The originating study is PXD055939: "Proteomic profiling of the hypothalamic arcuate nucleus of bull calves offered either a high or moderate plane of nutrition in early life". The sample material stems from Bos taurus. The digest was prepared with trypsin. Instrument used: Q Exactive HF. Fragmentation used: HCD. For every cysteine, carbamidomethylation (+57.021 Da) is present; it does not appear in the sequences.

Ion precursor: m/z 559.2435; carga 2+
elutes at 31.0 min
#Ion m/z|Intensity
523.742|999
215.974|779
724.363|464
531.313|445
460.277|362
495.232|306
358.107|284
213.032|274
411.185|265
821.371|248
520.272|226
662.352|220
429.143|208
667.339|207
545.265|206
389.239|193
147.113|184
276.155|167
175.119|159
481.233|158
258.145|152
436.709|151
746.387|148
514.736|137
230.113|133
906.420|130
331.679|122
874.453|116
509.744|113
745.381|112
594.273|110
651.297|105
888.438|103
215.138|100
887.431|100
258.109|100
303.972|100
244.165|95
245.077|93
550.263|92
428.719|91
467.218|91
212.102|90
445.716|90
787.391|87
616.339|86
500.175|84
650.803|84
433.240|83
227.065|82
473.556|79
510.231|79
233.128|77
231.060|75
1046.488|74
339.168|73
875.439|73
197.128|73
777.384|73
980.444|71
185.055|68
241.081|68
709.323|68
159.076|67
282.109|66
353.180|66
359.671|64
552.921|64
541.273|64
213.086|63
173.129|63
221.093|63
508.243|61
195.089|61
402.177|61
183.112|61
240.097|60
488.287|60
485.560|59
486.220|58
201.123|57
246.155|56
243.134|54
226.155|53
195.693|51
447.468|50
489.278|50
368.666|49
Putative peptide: DDYGFSGTQK 90%
PTMs: none | Elemental formula: C48H68N12O19 | Calculated mass: 1116.4724 Da | Precursor mass error: +0.1 ppm | Backbone bonds with an ion: 6 of 9 | Measured neutral mass: 1116.472 Da
Labelled peaks: y7 at 724.36, y5 at 520.27, y6 at 667.34, y1 at 147.11, y2-NH3 at 258.15, y8 isotope at 888.44, y8 at 887.43, y4 at 433.24, b2 at 231.06